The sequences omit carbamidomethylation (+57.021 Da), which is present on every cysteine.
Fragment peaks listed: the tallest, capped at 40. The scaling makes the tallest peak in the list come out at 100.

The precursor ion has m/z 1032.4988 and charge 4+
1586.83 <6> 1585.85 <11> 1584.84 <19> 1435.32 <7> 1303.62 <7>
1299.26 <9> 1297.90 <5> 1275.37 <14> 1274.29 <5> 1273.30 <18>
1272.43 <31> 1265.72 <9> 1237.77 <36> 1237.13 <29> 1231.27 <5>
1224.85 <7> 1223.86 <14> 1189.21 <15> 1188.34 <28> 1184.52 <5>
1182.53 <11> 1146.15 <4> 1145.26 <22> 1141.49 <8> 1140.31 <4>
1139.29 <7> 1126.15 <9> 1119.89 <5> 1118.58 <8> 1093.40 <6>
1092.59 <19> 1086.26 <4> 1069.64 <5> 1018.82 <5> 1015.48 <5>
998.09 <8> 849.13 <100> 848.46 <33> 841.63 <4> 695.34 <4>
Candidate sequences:
1) YAALFEGTPAHTPVEPPIEAFNPMEEVKEDDIEEAIK [90%]
Modifications: none | Molecular formula: C186H280N42O62S | Calculated mass: 4125.9769 Da | Precursor mass error: -2.6 ppm | Protein match: Uncharacterized protein (A0A8W8IGH8) | Protein's organism: Magallana gigas | Neutral mass: 4125.966 Da | Residues the ladder does not order: Y1-L4, P9-E15, P17-I18, E19-K37
Fragment annotation: {"848.46": "y22+++", "1272.43": "y22++", "1237.13": "y33+++", "1188.34": "y32+++", "1145.26": "y31+++", "1584.84": "b15+", "1092.59": "y29+++", "1223.86": "y21++", "1585.85": "b15+ iso1", "1126.15": "y30+++", "1118.58": "y19++", "841.63": "b16++", "695.34": "b6+"}

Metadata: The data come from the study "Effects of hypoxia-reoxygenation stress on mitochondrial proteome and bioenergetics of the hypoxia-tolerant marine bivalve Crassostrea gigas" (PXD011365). Taxon: Magallana gigas. Cleavage enzyme: trypsin. Fragments were measured at unit resolution, so match them within 0.5 m/z.